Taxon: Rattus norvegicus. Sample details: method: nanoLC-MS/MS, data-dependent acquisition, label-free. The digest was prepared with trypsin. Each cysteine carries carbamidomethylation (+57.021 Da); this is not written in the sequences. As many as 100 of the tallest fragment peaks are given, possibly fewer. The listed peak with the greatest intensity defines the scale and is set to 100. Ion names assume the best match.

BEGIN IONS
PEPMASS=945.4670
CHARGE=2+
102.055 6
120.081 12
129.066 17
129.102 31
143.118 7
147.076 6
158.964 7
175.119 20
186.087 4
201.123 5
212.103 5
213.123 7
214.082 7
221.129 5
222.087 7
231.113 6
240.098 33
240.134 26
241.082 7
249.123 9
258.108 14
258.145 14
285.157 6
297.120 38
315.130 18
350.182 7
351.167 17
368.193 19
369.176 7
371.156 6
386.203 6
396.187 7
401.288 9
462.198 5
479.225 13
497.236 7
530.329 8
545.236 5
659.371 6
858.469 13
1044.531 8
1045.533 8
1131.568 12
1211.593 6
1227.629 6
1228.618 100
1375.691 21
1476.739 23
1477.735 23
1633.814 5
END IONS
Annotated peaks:
mz,ion
175.119,y1 +R
401.288,y3 +LI
530.329,y4 +Q[+0.9840]
659.371,y5 +E
858.469,y7 +AQ
1044.531,y9 +GE
1131.568,y10 +S
1228.618,y11 +P
1375.691,y12 +F
1476.739,y13 +T
258.108,b2 +EQ
315.130,b3 +G
1211.593,y11-NH3
240.098,b2-H2O
241.082,b2-NH3
297.120,b3-H2O
396.187,b4-H2O
497.236,b5-H2O
102.055,a1
186.087,QG internal
201.123,VT internal
221.129,TF-CO internal
231.113,TF-H2O internal
240.134,GVT-H2O internal
249.123,TF internal
258.145,GVT internal
285.157,QGV internal
371.156,PSGE internal
386.203,QGVT internal
120.081,imm. F
1045.533,y9 isotope
1477.735,y13 isotope
Matches:
1. EQGVTFPSGEAQEQ[+0.9840]LIR, confident, 99%
Molecular formula: C81H128N22O30 | Monoisotopic mass: 1888.9167 Da | Intensity explained: 74% | Bonds covered: 12 of 16 | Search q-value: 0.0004 | Protein match: Fatty acid synthase (Fasn, P12785) | Measured neutral mass: 1888.919 Da | Stretches of unproven order: E1-Q2, G9-E10, A11-Q12